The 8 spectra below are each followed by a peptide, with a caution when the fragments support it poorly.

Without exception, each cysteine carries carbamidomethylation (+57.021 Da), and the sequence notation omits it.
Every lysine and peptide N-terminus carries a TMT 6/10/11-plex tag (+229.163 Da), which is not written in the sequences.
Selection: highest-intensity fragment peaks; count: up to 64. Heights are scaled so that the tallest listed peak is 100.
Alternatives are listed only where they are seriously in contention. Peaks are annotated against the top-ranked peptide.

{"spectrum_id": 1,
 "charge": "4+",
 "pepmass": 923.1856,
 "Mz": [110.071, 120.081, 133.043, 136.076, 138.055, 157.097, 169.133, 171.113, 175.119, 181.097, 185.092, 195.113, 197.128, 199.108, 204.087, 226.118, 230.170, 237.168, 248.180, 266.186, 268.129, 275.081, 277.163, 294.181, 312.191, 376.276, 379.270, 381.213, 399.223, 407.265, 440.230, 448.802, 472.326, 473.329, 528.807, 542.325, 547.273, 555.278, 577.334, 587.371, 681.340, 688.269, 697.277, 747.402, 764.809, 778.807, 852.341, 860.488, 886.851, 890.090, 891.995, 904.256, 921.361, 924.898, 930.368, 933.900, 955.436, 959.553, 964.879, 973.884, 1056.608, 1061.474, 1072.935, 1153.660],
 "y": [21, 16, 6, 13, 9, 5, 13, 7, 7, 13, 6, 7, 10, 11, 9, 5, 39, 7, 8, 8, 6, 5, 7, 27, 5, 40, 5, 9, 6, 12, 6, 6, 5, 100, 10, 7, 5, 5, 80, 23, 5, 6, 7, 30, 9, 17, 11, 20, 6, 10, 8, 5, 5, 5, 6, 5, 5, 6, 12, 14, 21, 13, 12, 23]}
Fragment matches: immonium F (120.081), immonium C(cam) (133.043), immonium Y (136.076), internal-SP-CO (157.097), internal-PV-CO (169.133), internal-PT-CO (171.113), internal-PT-H2O (181.097), internal-SP (185.092), internal-PP (195.113), internal-PV (197.128), internal-PT (199.108), tag ion (230.170), y_2++ (237.168), internal-CN (275.081), internal-PPV (294.181), internal-PTL (312.191), y_1 (376.276), internal-SPPV (381.213), internal-SPTL (399.223), internal-PPVL (407.265), y_2 (473.329), y_7++ (528.807), b_3-H2O (542.325), y_8++ (577.334), y_3 (587.371), internal-PPVLCN (681.340), b_11-H2O++ (688.269), b_11++ (697.277), y_4 (747.402), b_12++ (778.807), b_13++ (852.341), y_5 (860.488), b_14-H2O++ (886.851), b_15-H2O++ (930.368), b_16-H3PO4++ (933.900), y_6 (959.553), b_16-H2O++ (973.884), y_7 (1056.608), b_18-H2O++ (1072.935), y_8 (1153.660)
Match: RSSMSSCGS(ph)SGYFSSSPTLSSSPPVLCNPK, 25% or RSSMSSCGSS(ph)GYFSSSPTLSSSPPVLCNPK, 25% or RSSMSS(ph)CGSSGYFSSSPTLSSSPPVLCNPK, 15% or RSSMS(ph)SCGSSGYFSSSPTLSSSPPVLCNPK, 10% or something else, 25%

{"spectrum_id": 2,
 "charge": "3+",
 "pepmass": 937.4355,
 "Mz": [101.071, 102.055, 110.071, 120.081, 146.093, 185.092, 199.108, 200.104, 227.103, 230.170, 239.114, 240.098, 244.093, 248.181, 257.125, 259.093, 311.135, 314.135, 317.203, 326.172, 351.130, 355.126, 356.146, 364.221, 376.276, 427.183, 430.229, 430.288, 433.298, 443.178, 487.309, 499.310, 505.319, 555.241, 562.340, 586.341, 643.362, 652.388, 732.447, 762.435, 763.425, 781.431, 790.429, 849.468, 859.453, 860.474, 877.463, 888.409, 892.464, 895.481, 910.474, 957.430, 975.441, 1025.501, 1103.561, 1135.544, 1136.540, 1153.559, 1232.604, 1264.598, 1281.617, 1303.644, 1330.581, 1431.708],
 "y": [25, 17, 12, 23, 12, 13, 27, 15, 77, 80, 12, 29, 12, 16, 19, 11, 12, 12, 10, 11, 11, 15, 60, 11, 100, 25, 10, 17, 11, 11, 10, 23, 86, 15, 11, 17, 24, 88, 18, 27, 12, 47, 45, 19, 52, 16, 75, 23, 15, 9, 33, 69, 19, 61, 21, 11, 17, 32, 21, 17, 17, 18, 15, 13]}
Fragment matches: immonium Q (101.071), immonium E (102.055), immonium F (120.081), internal-SP (185.092), internal-PE-CO (199.108), internal-AQ (200.104), internal-PE (227.103), tag ion (230.170), internal-QD (244.093), internal-QQ (257.125), internal-EE (259.093), internal-SPE (314.135), b_1 (317.203), internal-PEE (356.146), y_1 (376.276), internal-PEEA (427.183), b_2 (430.288), internal-SPEE (443.178), y_2-H2O (487.309), b_3-H3PO4 (499.310), y_2 (505.319), internal-PEEAQ (555.241), b_4-H3PO4 (586.341), b_5-H3PO4 (643.362), y_3 (652.388), y_4-H2O (763.425), y_4 (781.431), b_6-H3PO4 (790.429), b_7-H3PO4 (877.463), b_6 (888.409), y_5-H2O (892.464), y_5 (910.474), b_7-H2O (957.430), b_7 (975.441), y_6 (1025.501), b_9-H3PO4 (1103.561), y_7-H2O (1135.544), y_7-NH3 (1136.540), y_7 (1153.559), b_10-H3PO4 (1232.604), y_8-NH3 (1264.598), y_8 (1281.617), b_11-H3PO4 (1303.644), b_10 (1330.581), b_12-H3PO4 (1431.708)
Match: SLS(ph)SGFSPEEAQQQDEEFEK, 70% or SLSS(ph)GFSPEEAQQQDEEFEK, 30%

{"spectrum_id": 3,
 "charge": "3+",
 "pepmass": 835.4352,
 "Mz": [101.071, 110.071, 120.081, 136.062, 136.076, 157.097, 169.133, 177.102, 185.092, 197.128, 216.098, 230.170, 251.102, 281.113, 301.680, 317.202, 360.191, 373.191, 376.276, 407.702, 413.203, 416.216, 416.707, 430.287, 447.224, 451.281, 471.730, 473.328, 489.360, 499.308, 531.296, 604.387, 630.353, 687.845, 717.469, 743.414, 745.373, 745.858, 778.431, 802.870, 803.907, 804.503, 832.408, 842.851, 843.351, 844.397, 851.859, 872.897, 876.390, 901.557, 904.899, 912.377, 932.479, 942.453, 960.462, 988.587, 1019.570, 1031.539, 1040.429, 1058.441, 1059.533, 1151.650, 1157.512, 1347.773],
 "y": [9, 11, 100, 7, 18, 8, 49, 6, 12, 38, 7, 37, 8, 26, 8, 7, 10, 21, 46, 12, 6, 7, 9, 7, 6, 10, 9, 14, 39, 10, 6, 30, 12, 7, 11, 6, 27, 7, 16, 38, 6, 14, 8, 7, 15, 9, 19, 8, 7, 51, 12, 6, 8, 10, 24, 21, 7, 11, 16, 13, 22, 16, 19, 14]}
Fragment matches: immonium Q (101.071), immonium Y (136.076), internal-SP-CO (157.097), internal-VP-CO (169.133), internal-SP (185.092), internal-VP (197.128), internal-SQ (216.098), tag ion (230.170), internal-YS (251.102), b_1 (317.202), internal-PVY (360.191), y_1 (376.276), internal-PSLD (413.203), b_2 (430.287), internal-PVYS (447.224), y_6++ (451.281), y_2 (489.360), b_3-H3PO4 (499.308), y_3 (604.387), b_4-H3PO4 (630.353), y_4 (717.469), b_5-H3PO4 (745.373), y_5 (804.503), b_6-H3PO4 (832.408), b_5 (843.351), y_6 (901.557), b_6-H2O (912.377), b_7-H3PO4 (960.462), y_7 (988.587), b_7-H2O (1040.429), b_7 (1058.441), b_8-H3PO4 (1059.533), y_8 (1151.650), b_8 (1157.512), y_10 (1347.773)
Match: SLS(ph)MDSQVPVYSPSLDLK, 99%
Mass error: +6.0 ppm

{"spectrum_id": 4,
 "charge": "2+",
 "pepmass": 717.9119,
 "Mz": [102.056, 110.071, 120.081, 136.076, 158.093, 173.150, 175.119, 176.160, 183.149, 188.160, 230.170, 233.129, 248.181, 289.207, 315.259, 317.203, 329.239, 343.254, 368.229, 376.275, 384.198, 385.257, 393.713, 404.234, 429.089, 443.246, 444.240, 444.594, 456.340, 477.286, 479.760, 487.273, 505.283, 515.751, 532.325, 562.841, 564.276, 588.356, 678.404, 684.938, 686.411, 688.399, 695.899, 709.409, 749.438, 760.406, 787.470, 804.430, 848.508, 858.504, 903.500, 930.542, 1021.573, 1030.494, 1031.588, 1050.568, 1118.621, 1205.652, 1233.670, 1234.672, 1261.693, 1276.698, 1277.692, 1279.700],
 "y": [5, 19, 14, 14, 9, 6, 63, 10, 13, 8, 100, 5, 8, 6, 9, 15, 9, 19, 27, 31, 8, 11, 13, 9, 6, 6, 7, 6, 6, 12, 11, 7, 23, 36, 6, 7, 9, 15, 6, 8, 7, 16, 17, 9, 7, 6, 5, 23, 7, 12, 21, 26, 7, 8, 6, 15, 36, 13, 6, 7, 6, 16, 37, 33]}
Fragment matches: immonium F (120.081), y_1-NH3 (158.093), y_1 (175.119), tag ion (230.170), a_1 (289.207), b_1 (317.203), y_3-NH3 (368.229), y_3 (385.257), b_2 (404.234), a_3 (477.286), b_3-H2O (487.273), b_3 (505.283), y_4 (532.325), b_6 (804.430), b_7 (903.500), y_8 (930.542), y_9 (1031.588), b_8 (1050.568), y_10 (1118.621)
Match: SSTPTTVFPIR, 99%
Mass error: +0.8 ppm

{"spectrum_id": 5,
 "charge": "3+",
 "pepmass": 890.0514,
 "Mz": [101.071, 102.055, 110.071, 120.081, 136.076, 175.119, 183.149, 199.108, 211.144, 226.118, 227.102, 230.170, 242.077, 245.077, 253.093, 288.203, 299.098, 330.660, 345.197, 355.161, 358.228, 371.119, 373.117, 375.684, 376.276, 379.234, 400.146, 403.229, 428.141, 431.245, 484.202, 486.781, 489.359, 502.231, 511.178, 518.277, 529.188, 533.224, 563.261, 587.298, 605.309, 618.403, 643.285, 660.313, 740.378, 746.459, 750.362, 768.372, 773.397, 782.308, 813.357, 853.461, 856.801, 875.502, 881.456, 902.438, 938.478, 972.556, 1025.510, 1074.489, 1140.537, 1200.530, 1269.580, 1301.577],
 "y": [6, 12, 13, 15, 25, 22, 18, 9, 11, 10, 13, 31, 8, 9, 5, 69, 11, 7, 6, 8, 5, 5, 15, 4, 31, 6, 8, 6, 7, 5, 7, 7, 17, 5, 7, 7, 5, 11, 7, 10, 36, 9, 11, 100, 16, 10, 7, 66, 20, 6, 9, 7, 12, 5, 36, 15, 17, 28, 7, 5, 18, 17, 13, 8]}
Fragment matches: immonium E (102.055), immonium Y (136.076), y_1 (175.119), internal-LP-CO (183.149), internal-LP (211.144), tag ion (230.170), internal-DE (245.077), y_2 (288.203), y_5++ (330.660), internal-PCD (373.117), y_3 (403.229), b_2 (431.245), b_3 (518.277), y_4 (563.261), b_4-H2O (587.298), b_4 (605.309), y_5-NH3 (643.285), y_5 (660.313), a_5 (740.378), b_5-H2O (750.362), b_5 (768.372), y_6 (773.397), a_6 (853.461), b_6 (881.456), y_7 (902.438), b_7 (938.478), b_8 (1025.510), y_9 (1074.489), b_9 (1140.537), y_11-H3PO4 (1200.530), b_10 (1269.580), y_12-H3PO4 (1301.577)
Match: SNSSYLGSDETGS(ph)GDELPCDIR, 98%
Mass error: +4.2 ppm

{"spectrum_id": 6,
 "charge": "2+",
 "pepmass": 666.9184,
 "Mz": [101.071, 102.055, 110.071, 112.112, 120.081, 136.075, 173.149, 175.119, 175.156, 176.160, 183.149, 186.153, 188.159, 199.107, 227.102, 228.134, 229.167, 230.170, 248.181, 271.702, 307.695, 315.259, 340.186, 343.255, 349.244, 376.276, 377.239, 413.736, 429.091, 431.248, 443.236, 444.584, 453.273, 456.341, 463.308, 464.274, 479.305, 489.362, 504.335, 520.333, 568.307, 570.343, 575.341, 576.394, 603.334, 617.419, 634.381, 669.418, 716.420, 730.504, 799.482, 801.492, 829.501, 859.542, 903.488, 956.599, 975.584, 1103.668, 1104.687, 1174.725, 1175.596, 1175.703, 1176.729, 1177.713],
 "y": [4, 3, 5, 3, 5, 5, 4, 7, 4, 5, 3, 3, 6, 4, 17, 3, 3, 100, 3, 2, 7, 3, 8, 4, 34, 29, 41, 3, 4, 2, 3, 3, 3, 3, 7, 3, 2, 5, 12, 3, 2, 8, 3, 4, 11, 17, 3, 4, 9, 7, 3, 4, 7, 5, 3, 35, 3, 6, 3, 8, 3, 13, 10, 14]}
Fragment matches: immonium Q (101.071), immonium E (102.055), immonium F (120.081), tag ion (230.170), internal-PEI (340.186), a_1 (349.244), y_1 (376.276), b_1 (377.239), internal-PEIL (453.273), y_2 (504.335), a_3 (575.341), b_3 (603.334), y_3 (617.419), b_4 (716.420), y_4 (730.504), b_5 (829.501), y_5 (859.542), y_6 (956.599)
Match: FPEILQK, 99%
Mass error: +0.3 ppm

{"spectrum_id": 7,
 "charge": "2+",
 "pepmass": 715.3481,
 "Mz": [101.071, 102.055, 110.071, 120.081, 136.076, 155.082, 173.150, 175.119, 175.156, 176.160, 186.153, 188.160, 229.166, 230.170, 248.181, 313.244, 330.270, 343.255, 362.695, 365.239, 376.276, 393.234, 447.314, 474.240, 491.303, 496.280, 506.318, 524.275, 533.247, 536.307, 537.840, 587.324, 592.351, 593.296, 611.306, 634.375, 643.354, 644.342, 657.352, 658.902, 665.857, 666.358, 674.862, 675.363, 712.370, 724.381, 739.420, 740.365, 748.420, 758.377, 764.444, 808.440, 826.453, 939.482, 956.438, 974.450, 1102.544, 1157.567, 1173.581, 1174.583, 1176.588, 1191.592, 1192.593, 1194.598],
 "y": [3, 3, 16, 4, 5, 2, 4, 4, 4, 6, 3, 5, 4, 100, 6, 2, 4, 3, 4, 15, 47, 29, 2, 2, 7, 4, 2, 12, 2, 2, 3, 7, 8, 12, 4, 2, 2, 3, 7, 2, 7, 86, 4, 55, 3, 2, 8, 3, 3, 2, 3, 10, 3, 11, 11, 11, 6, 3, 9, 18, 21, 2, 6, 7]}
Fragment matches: immonium F (120.081), immonium Y (136.076), tag ion (230.170), a_1 (365.239), y_1 (376.276), b_1 (393.234), y_2 (491.303), a_2 (496.280), b_2 (524.275), y_3 (592.351), b_3-H3PO4 (593.296), precursor-H3PO4++ (666.358), y_4 (739.420), b_4-H3PO4 (740.365), y_5-H3PO4 (808.440), y_6-H3PO4 (939.482), b_6-H3PO4 (956.438)
Match: YMS(ph)FTDK, 98%
Mass error: +3.5 ppm

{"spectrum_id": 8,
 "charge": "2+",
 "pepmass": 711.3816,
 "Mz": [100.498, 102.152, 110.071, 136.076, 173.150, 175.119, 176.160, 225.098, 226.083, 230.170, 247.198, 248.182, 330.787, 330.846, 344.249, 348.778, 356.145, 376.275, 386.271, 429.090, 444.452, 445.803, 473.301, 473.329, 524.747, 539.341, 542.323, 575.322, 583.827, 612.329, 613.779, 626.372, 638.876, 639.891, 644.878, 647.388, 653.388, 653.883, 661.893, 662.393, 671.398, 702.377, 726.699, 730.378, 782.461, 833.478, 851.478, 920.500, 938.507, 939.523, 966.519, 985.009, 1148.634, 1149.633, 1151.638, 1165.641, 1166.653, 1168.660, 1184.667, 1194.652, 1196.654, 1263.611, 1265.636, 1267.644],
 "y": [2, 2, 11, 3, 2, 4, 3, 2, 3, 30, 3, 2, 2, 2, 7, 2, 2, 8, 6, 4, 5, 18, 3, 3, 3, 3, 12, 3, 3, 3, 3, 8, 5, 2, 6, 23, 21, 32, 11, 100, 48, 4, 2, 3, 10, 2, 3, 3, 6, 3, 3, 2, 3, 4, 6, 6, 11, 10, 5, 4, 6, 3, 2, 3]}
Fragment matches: immonium Y (136.076), tag ion (230.170), y_1 (376.275), b_1 (386.271), b_2 (473.301), y_2 (539.341), b_3-H3PO4 (542.323), y_3 (626.372), precursor-H3PO4++ (662.393), precursor-H2O++ (702.377), y_5 (782.461), y_6-H3PO4 (851.478), y_7-H3PO4 (938.507)
Match: RSS(ph)GVSYK, 98%
Mass error: +0.4 ppm

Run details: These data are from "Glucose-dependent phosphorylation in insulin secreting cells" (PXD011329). Organism: Rattus norvegicus. The sample was digested using trypsin. MS used: LTQ Orbitrap Elite.